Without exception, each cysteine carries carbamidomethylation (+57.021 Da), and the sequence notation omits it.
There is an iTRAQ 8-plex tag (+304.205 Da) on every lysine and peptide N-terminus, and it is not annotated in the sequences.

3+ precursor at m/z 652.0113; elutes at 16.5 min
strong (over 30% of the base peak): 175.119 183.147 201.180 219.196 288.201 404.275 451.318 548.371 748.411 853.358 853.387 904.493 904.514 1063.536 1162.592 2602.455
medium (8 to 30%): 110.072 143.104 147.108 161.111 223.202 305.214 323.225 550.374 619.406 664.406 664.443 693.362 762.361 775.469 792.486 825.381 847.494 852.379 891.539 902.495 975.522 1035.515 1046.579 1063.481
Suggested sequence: VCECPIVQNVK (very strong, 99%)
Molecular formula: C70[13C]14H144N22[15N]2O24S2
Precursor mass error: -26.4 ppm
Cleavages seen: 8 of 10
Annotated peaks: 305.214 (tag ion), 404.275 (b1), 451.318 (y1), 550.374 (y2), 664.443 (y3), 693.362 (b3), 775.469 (y4-NH3), 792.486 (y4), 825.381 (a4), 853.387 (b4), 891.539 (y5), 1035.515 (a6), 1063.536 (b6), 1162.592 (b7)
Probable second peptide in the scan: VTGGEVGAASSLAPK (3+, m/z 651.36): 548.371 (y2), 619.406 (y3), 748.411 (b5), 847.494 (b6), 904.514 (b7), 1046.579 (b9)

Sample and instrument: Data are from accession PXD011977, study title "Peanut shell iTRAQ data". The sample derives from Arachis hypogaea. Sample details: run type: fraction series; material: shell; extract: high-pH reversed-phase peptide fraction; itraq channels: mixed treatment conditions. Proteolysis: trypsin. The instrument used was TripleTOF 5600.